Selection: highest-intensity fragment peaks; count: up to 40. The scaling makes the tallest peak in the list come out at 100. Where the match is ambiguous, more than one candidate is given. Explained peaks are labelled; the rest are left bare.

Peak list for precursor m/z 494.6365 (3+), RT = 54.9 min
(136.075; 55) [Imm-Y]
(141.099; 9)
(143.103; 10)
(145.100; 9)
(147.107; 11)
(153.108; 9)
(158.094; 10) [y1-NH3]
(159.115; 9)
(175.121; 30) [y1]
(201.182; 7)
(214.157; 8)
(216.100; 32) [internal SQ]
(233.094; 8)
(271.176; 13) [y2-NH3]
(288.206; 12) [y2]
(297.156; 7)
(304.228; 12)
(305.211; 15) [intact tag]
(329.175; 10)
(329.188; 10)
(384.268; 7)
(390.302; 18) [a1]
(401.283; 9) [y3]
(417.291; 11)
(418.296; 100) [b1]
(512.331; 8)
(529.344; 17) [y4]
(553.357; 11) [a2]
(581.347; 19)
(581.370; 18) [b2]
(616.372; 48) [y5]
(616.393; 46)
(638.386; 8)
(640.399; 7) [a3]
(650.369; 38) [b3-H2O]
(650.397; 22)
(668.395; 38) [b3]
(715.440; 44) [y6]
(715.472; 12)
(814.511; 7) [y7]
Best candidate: [iTRAQ8plex]-LYSVVSQLIR
Assignment confidence: secure
Theoretical neutral mass: 1480.8920 Da
Share of listed intensity explained: 67%
Cleavages seen: 9 of 9
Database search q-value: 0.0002
Stretches of unproven order: none

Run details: Species: Felis catus. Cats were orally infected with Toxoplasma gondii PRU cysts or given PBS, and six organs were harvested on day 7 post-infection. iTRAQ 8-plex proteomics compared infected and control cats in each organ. Recorded for this sample: time: 7 days post-infection. Proteolysis: trypsin. Instrument of acquisition: TripleTOF 5600.